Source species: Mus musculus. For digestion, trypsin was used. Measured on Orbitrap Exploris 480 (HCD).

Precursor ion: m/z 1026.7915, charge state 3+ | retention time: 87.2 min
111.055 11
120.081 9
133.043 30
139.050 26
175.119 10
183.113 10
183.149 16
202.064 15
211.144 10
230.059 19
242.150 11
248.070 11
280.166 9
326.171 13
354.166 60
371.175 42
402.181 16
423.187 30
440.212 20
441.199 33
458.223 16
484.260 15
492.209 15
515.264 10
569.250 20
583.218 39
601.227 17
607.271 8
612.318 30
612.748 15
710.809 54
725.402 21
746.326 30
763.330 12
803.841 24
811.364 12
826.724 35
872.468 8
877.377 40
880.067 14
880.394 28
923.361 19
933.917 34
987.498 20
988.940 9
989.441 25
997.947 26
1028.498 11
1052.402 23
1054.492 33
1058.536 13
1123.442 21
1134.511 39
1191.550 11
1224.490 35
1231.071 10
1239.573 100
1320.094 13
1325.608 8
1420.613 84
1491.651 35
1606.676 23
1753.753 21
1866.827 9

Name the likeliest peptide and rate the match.
[Gln->pyro-Glu]-QELSC[Carbamidomethyl]PLC[Carbamidomethyl]LQLFDAPVTAEC[Carbamidomethyl]GHSFC[Carbamidomethyl]R
Confidence: 0.99

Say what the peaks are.
- 175.119: y1
- 569.250: y4
- 763.330: y6
- 923.361: y7
- 1052.402: y8
- 1123.442: y9
- 1224.490: y10
- 612.748: y10 2+
- 1420.613: y12
- 710.809: y12 2+
- 1491.651: y13
- 746.326: y13 2+
- 1606.676: y14
- 803.841: y14 2+
- 1753.753: y15
- 877.377: y15 2+
- 1866.827: y16
- 933.917: y16 2+
- 997.947: y17 2+
- 1054.492: y18 2+
- 1134.511: y19 2+
- 1239.573: y21 2+
- 354.166: b3
- 441.199: b4
- 601.227: b5
- 811.364: b7
- 988.940: y17-H2O 2+
- 989.441: y17-NH3 2+
- 423.187: b4-H2O
- 583.218: b5-H2O
- 326.171: a3
- 183.149: PL-CO internal
- 211.144: PL internal
- 230.059: SC[Carbamidomethyl]-H2O internal
- 242.150: LQ internal
- 248.070: SC[Carbamidomethyl] internal
- 371.175: C[Carbamidomethyl]PL internal
- 402.181: C[Carbamidomethyl]LQ internal
- 484.260: PLC[Carbamidomethyl]L internal
- 515.264: LC[Carbamidomethyl]LQ internal
- 612.318: PLC[Carbamidomethyl]LQ internal
- 725.402: PLC[Carbamidomethyl]LQL internal
- 120.081: imm F
- 133.043: imm C(cam)

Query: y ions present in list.
y1, y4, y6, y7, y8, y9, y10, y12, y13, y14, y15, y16, y17, y18, y19 and y21.

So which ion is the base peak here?
The peak at m/z 1239.573 is the ion y21 2+, which here means the last 21 residues (PLCLQLFDAPVTAECGHSFCR), charge 2+.